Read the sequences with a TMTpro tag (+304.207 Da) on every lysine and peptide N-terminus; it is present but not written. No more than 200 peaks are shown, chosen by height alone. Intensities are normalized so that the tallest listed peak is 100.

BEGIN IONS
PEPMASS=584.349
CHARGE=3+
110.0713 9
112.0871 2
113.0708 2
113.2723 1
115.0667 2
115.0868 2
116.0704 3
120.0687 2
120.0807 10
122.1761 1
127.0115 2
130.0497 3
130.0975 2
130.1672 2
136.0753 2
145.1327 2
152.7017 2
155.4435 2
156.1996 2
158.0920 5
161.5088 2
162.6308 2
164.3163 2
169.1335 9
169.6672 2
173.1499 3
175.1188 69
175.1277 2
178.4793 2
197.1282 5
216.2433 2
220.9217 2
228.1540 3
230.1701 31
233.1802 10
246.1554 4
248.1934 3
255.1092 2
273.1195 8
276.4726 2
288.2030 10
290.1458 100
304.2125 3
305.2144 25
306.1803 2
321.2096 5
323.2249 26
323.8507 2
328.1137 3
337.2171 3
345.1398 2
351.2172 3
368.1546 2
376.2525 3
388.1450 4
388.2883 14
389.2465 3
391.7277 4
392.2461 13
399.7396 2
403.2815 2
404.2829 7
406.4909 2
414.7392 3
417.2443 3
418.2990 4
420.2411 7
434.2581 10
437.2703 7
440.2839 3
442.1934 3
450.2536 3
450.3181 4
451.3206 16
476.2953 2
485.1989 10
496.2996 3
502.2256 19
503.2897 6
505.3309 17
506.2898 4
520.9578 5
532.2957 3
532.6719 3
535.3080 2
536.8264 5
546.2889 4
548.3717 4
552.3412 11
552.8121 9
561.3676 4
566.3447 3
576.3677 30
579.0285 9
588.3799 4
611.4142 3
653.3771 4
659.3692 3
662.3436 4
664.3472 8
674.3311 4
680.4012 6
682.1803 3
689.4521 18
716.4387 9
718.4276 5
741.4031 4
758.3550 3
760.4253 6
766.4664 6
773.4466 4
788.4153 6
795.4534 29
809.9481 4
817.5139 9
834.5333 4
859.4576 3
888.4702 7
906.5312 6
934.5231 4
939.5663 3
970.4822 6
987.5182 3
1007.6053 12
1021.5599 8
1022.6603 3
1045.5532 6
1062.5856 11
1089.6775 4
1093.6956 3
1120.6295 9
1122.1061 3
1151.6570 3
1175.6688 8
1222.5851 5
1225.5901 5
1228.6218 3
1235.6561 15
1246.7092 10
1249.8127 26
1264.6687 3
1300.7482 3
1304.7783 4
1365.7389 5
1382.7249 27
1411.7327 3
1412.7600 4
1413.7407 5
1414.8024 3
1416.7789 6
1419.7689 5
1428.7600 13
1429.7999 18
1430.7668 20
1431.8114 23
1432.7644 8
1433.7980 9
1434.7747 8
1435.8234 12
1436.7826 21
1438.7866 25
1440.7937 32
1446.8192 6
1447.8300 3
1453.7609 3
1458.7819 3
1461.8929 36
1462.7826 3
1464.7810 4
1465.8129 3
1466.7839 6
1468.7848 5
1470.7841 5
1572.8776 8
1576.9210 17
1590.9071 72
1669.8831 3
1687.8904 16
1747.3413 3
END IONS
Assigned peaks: 112.0871 Imm-R-NH3, 158.0920 y1-NH3, 175.1188 y1, 273.1195 y2-NH3, 290.1458 y2, 305.2144 tag ion, 328.1137 internal PDD, 388.1450 y3-NH3, 392.2461 b1, 485.1989 y4-NH3, 502.2256 y4, 505.3309 b2, 548.3717 a3, 576.3677 b3, 680.4012 y9++, 689.4521 b4, 773.4466 internal QKPD, 817.5139 b5, 934.5231 y5, 1045.5532 y6-NH3, 1062.5856 y6, 1175.6688 y7, 1246.7092 y8, 1249.8127 b6, 1461.8929 b8, 1576.9210 b9
Interpretation: SLAIQKPDDR (firm)
PTMs: only the fixed ones
Elemental formula: C64[13C]14H133N17[15N]4O23
Backbone bonds with an ion: 8 of 9
Source protein: Cardiomyopathy-associated protein 5 (Cmya5, Q70KF4)
Protein positions: 2807-2816
Protein's organism: Mus musculus

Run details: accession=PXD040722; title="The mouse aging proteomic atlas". The analysed material came from Mus musculus. Sample conditions: strain: C57BL/6J; genotype: wild type; mixed in run: ages 6, 15, 24 and 30 months. Cleaved with trypsin. The mass spectrometer was Orbitrap Fusion Lumos.